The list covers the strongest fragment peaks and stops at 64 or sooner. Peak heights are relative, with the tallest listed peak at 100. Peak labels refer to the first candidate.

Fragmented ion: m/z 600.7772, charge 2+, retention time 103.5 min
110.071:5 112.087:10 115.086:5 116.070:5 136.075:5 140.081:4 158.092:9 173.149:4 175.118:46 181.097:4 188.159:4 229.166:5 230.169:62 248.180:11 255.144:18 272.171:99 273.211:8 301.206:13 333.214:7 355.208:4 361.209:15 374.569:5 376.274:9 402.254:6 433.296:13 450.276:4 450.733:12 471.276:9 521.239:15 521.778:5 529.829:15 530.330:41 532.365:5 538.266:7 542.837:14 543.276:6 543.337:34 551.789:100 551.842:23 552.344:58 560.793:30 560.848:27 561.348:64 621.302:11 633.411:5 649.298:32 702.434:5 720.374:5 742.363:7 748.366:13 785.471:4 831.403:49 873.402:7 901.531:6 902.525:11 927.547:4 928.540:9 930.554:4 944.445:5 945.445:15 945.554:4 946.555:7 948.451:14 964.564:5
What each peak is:
175.118  y1 +R
272.171  y2 +P
361.209  b1 +(tmt)-M
521.239  b2 +C(cam)
649.298  b3 +Q
748.366  b4 +V
158.092  y1-NH3
255.144  y2-NH3
355.208  y3-H3PO4
742.363  y6-H3PO4
831.403  b5-H3PO4
333.214  a1
621.302  a3
720.374  a4
551.789  p-H3PO4 2+
112.087  Imm-R-NH3
230.169  cleaved tag
Top hit: (tmt)-MC(cam)QVT(ph)PR, probability 99%
Molecular formula: C43[13C]4H83N13[15N]O16PS2; Taxon: Chlamydomonas reinhardtii; Observed mass: 1199.540 Da

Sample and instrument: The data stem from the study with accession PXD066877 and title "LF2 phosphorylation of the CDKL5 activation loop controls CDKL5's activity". The sample under study is from Chlamydomonas reinhardtii. Flagella proteins separated by SDS-PAGE, in-gel trypsin digestion, TMT 6-plex labelling, high-pH reversed-phase fractionation (8 fractions) or Fe-NTA phosphopeptide enrichment; nanoLC C18 on Q Exactive Plus or Orbitrap Fusion. Experimental condition: method: TMT 6-plex, Q Exactive Plus. Proteolysis was carried out with trypsin. Fragmentation mode: HCD.